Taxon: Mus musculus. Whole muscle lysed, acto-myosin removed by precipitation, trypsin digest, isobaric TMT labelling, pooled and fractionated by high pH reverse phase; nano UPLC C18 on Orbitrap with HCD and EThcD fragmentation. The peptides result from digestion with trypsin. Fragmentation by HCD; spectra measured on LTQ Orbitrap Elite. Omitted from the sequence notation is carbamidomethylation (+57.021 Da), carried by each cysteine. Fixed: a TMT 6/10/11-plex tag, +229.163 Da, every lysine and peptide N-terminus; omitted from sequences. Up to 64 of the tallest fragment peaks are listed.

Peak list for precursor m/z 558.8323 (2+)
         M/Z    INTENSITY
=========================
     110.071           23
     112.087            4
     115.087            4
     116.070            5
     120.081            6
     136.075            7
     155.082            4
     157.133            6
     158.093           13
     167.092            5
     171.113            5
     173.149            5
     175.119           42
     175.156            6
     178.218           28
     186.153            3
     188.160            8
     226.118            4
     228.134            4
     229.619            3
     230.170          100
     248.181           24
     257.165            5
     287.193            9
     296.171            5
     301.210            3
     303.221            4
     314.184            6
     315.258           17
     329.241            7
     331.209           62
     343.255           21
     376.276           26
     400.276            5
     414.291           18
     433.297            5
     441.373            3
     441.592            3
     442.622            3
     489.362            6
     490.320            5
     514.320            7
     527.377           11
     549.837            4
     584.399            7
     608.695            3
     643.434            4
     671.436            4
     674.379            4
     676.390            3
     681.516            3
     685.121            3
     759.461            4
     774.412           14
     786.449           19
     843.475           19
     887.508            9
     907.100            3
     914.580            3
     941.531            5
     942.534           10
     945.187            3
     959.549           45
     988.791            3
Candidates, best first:
- LALGSDGVR | very strong
Monoisotopic mass: 1115.6502 Da
Error: -0.1 ppm
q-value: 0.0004
From protein: Unconventional myosin-Ic (Myo1c, Q9WTI7)
Ions assigned: 175.12 y1; 331.21 y3; 774.41 y8; 343.26 b1; 414.29 b2; 527.38 b3; 584.40 b4; 671.44 b5; 786.45 b6; 843.48 b7; 158.09 y1-NH3; 257.17 y2-NH3; 314.18 y3-NH3; 315.26 a1; 643.43 a5; 112.09 imm(R-NH3); 230.17 whole tag